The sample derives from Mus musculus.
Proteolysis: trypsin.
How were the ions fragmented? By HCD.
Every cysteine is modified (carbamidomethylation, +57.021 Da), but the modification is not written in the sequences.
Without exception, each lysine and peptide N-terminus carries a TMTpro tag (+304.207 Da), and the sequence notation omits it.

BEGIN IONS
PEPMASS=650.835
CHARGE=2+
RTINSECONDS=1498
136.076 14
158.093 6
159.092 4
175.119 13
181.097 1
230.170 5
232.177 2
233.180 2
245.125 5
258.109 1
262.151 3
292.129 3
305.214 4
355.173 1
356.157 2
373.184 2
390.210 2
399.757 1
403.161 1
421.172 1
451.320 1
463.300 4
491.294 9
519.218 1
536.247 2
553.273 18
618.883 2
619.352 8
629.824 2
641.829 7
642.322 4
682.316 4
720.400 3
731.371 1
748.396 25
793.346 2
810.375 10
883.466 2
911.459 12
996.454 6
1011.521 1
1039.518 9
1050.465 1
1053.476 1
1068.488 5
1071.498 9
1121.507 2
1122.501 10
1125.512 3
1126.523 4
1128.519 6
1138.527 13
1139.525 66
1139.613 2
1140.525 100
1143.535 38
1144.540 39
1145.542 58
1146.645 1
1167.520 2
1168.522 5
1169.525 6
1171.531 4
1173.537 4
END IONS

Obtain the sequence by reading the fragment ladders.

The precursor m/z of 650.835 at charge 2+ translates to a neutral mass of 1299.655 Da.

y ions in order from the C-terminus, measured from water plus a proton (19.018):
y1 175.119: +156.101 = R
y2 262.151: +87.032 = S
y3 390.210: +128.059 = Q
y4 553.273: +163.063 = Y
y5 682.316: +129.043 = E
y6 810.375: +128.059 = Q
Whole peptide (MH+) minus the last y ion: 490.29 = W with the terminal +304.21

b ladder, starting at 1.007 for a proton, read from the N-terminus:
b1 491.294: +490.287 = W with the terminal +304.21
b2 619.352: +128.058 = Q
b3 748.396: +129.044 = E
b4 911.459: +163.063 = Y
b5 1039.518: +128.059 = Q
End of the b ladder to MH+ - H2O: 243.13 = a gap that fits R + S (order open)

The spectrum is assigned to WQEYQSR, calculated mass 1299.653 Da.

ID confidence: 99%
Ion assignments:
175.119	y1
262.151	y2
390.210	y3
553.273	y4
682.316	y5
810.375	y6
491.294	b1
619.352	b2
748.396	b3
911.459	b4
1039.518	b5
158.093	y1-17
245.125	y2-17
373.184	y3-17
536.247	y4-17
793.346	y6-17
731.371	b3-17
463.300	a1
720.400	a3
883.466	a4
1011.521	a5
641.829	prec-18^2+
642.322	prec-17^2+
403.161	QEY-18 internal
421.172	QEY internal
136.076	Y immonium
159.092	W immonium
305.214	whole tag